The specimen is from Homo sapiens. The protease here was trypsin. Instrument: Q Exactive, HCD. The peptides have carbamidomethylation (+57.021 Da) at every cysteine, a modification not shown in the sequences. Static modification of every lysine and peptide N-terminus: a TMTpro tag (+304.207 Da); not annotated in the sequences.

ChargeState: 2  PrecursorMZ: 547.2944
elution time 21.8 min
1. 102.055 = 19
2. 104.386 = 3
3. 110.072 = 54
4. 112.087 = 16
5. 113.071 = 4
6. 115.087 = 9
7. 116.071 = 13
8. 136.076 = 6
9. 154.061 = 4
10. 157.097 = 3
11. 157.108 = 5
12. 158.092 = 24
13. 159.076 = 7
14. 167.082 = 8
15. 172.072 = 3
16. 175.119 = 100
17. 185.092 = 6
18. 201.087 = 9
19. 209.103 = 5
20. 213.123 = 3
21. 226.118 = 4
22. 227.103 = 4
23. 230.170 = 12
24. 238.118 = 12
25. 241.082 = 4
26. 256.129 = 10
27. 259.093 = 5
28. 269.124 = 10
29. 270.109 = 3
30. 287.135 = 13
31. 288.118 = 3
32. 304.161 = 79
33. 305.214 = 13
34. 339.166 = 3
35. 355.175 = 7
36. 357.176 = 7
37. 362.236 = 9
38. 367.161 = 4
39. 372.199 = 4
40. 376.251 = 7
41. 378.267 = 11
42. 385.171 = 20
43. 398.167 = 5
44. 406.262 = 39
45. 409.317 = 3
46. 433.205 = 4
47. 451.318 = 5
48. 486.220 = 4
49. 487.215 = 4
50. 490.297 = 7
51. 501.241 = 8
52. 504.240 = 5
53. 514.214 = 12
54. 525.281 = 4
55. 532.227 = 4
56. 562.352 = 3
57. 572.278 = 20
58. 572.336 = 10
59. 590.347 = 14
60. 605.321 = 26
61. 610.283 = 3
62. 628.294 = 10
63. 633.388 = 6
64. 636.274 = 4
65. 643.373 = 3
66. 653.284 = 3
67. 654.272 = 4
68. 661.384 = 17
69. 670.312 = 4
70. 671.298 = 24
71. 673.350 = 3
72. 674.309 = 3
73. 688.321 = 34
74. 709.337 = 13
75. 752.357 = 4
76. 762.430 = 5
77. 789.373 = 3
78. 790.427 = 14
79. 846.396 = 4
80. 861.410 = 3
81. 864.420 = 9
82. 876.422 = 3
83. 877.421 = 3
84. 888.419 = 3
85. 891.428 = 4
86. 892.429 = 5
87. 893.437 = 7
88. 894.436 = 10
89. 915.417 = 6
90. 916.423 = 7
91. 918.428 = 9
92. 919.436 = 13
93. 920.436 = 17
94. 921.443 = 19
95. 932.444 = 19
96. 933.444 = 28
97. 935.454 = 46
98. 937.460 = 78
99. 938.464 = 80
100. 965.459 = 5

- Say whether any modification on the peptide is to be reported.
  Nope.

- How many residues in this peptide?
  Residues: 7.

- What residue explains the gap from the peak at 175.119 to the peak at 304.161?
  The gap amounts to 129.042; the matching residue is glutamate (E) at residue mass 129.043.

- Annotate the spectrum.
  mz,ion
175.119,y1+
304.161,y2+
433.205,y3+
504.240,y4+
688.321,y6+
406.262,b1+
590.347,b3+
661.384,b4+
790.427,b5+
157.108,y1-H2O+
158.092,y1-NH3+
287.135,y2-NH3+
487.215,y4-NH3+
670.312,y6-H2O+
671.298,y6-NH3+
572.336,b3-H2O+
643.373,b4-H2O+
378.267,a1+
562.352,a3+
633.388,a4+
762.430,a5+
238.118,int. PSA-H2O
256.129,int. PSA
270.109,int. SAE-H2O
288.118,int. SAE
385.171,int. PSAE
514.214,int. PSAEE
102.055,immonium E
112.087,immonium R-NH3
305.214,tag ion

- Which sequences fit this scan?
  TPSAEER, 0.90

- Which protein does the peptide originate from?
  DDB1- and CUL4-associated factor 6 (DCAF6, Q58WW2), residues 292 to 298.

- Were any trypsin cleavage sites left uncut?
  It has none.

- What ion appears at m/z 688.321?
  The signal at m/z 688.321 is annotated y6+: the last 6 residues (PSAEER), charge 1+.

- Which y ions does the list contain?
  y1, y2, y3, y4 and y6.